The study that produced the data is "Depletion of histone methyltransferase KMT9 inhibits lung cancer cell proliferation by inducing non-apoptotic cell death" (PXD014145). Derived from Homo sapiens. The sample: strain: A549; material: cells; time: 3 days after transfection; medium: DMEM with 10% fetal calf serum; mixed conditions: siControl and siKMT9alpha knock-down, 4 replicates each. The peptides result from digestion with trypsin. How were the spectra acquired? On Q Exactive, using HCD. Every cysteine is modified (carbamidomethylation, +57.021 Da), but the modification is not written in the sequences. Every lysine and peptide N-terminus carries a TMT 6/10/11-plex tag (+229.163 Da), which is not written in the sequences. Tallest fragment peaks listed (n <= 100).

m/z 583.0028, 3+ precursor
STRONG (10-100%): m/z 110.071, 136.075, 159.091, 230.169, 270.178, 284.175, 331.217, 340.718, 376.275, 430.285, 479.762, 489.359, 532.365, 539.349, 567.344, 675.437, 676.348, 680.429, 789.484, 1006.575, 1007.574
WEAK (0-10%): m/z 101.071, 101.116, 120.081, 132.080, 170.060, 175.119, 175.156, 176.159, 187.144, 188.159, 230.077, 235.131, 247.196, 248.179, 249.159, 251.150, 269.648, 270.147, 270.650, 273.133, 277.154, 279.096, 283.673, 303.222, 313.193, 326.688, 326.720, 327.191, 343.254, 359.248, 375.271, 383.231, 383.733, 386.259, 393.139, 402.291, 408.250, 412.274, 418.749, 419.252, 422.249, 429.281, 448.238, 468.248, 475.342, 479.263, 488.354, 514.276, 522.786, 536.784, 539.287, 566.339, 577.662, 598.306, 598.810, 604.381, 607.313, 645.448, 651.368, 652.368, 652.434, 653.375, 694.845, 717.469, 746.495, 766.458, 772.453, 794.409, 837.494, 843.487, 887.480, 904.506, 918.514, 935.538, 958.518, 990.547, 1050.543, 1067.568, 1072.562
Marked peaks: 376.275: y1 +K | 489.359: y2 +I | 675.437: y3 +W | 789.484: y4 +N | 904.506: y5 +D | 1067.568: y6 +Y | 331.217: b1 +T | 430.285: b2 +V | 567.344: b3 +H | 284.175: b3++ | 680.429: b4 +L | 340.718: b4++ | 843.487: b5 +Y | 422.249: b5++ | 958.518: b6 +D | 479.762: b6++ | 1072.562: b7 +N | 536.784: b7++ | 359.248: y1-NH3 | 772.453: y4-NH3 | 887.480: y5-NH3 | 1050.543: y6-NH3 | 412.274: b2-H2O | 303.222: a1 | 402.291: a2 | 539.349: a3 | 652.434: a4 | 230.077: int DN | 249.159: int LY-CO | 251.150: int HL | 277.154: int LY | 279.096: int YD | 393.139: int YDN | 110.071: Imm-H | 136.075: Imm-Y | 159.091: Imm-W | 230.169: intact tag
Ranking: {"TVHLYDNWIK": 0.99}
Mods: only the fixed ones | Elemental formula: C77[13C]8H129N17[15N]2O20 | Calculated mass: 1745.9870 Da | Precursor error: -0.3 ppm | Share of listed intensity explained: 72% | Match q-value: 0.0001 | Protein match: Very long chain fatty acid elongase 7 (ELOVL7, A1L3X0) | Protein positions: 10-19